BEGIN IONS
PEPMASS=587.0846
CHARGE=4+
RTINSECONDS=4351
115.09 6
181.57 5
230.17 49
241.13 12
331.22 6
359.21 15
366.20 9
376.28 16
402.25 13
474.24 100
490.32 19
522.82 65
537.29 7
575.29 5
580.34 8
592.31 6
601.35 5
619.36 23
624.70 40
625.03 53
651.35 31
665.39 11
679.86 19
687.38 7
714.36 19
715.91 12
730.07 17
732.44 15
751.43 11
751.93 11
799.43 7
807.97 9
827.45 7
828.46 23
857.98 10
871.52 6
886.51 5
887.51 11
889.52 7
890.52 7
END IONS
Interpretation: [TMT6plex]-EDTRLATGLDGVRIENK[TMT6plex], probability 0.99
PTMs: a TMT 6/10/11-plex tag on the N-terminus and a TMT 6/10/11-plex tag on K17
Molecular formula: C94[13C]8H175N27[15N]2O33
Theoretical neutral mass: 2344.3116 Da
Precursor error: -1.0 ppm
Intensity explained: 81%
Protein match: Opioid binding protein/cell adhesion molecule-like (Opcml, G5E8G3)
Neutral mass: 2344.309 Da
Residues whose order the peaks leave open: V12-R13
Annotated peaks: 474.24 b2 | 522.82 y7 2+ | 625.03 y15 3+ iso1 | 230.17 cleaved tag | 624.70 y15 3+ | 651.35 b10 2+ | 619.36 y3 | 714.36 b4-NH3 | 490.32 y2 | 679.86 b11 2+ | 376.28 y1 | 359.21 b1 | 732.44 y4 | 715.91 y11 2+ | 665.39 y10 2+ | 751.93 y12 2+ iso1 | 751.43 y12 2+ | 807.97 y13 2+ | 366.20 b4 2+ | 580.34 y8 2+ | 827.45 b5-NH3 | 537.29 b8 2+ | 871.52 y5-NH3 | 331.22 a1 | 575.29 b3 | 601.35 y3-H2O

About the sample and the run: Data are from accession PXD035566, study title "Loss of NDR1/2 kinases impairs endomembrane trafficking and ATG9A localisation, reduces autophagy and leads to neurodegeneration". The sample under study is from Mus musculus. The sample: strain: C57BL/6J background; material: hippocampus; time: postnatal day 20; extract: total proteome (phospho-enrichment flow-through), high-pH reversed-phase fraction; tmt mix: 5 control and 5 Ndr1/2 double knockout hippocampi; fraction: high-pH fraction 4. The digest was prepared with trypsin. Fragment spectra were generated by HCD and measured on Orbitrap Eclipse.